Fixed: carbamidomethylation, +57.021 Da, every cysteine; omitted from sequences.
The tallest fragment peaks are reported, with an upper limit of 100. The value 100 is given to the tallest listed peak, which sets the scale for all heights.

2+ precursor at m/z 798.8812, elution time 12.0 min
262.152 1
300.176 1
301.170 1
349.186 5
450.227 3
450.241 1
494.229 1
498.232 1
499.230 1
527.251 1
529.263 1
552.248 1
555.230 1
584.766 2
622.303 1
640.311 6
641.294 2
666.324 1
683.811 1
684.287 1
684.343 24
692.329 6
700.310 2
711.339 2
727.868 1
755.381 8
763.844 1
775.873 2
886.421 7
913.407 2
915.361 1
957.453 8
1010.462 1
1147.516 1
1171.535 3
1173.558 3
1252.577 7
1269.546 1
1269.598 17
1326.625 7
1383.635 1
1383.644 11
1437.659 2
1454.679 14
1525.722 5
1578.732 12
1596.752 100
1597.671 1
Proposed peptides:
- AAAGGPSQAMAPHTSSR, 99%
Chemical formula: C64H105N23O23S
Monoisotopic mass: 1595.7474 Da
Precursor error: +0.3 ppm
Matched intensity: 85%
Organism: Mus musculus
Measured neutral mass: 1595.748 Da
What each peak is: 262.152: y2, 349.186: y3, 450.227: y4, 684.343: y6, 755.381: y7, 886.421: y8, 957.453: y9, 1269.598: y12, 1326.625: y13, 1383.644: y14, 692.329: y14++, 1454.679: y15, 1525.722: y16, 640.311: b8, 711.339: b9, 913.407: b11, 1010.462: b12, 1147.516: b13, 666.324: y6-H2O, 1252.577: y12-NH3, 683.811: y14-NH3++, 1437.659: y15-NH3, 494.229: b7-H2O, 622.303: b8-H2O, 1596.752: prec

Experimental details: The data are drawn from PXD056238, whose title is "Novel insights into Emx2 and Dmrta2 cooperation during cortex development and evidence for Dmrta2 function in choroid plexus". The sample was obtained from Mus musculus. The enzyme used for digestion was trypsin. Instrument used: timsTOF Pro.